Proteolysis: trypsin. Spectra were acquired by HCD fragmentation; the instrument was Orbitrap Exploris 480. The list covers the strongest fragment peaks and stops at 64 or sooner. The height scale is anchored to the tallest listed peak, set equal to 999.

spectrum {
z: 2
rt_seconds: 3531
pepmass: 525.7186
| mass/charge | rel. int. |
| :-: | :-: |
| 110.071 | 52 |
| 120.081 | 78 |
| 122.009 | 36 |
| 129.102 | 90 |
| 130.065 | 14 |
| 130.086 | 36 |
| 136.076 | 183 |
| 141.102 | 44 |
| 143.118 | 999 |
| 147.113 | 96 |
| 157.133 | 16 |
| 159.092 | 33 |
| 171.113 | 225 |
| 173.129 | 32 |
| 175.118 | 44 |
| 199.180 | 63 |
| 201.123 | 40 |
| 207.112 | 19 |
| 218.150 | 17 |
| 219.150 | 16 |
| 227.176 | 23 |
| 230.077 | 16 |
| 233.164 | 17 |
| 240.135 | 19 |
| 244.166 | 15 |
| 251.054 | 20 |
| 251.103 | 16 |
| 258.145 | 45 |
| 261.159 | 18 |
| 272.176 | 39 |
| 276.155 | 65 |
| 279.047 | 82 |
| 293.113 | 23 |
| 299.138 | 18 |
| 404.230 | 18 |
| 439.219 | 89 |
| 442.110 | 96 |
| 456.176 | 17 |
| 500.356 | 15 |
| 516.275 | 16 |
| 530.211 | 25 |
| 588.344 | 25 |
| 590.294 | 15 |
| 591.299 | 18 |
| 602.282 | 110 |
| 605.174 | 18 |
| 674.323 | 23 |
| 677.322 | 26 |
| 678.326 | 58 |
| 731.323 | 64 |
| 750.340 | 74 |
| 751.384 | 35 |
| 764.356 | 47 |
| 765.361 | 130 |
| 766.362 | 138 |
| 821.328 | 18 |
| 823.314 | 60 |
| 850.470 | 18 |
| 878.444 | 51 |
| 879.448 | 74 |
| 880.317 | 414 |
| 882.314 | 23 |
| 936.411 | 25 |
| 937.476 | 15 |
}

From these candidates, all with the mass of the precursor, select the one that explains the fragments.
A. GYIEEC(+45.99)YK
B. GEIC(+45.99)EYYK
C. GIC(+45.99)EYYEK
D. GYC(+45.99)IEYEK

Answer: C

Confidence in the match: secure, 99%
Ion assignments:
y1-H2O 129.10
y1-NH3 130.09
Y immonium 136.08
a2 143.12
y1 147.11
b2 171.11
int. C(+45.99)E-CO 251.05
y2-H2O 258.15
y2 276.16
int. C(+45.99)E 279.05
int. EY 293.11
y3 439.22
int. C(+45.99)EY 442.11
int. EYY 456.18
y4 602.28
int. C(+45.99)EYY 605.17
y5 731.32
y6 880.32
Probable second peptide in the scan: GLLSSGEWAK (2+), giving y2 218.15, y3 404.23, y5 590.29, y6 677.32, y7 764.36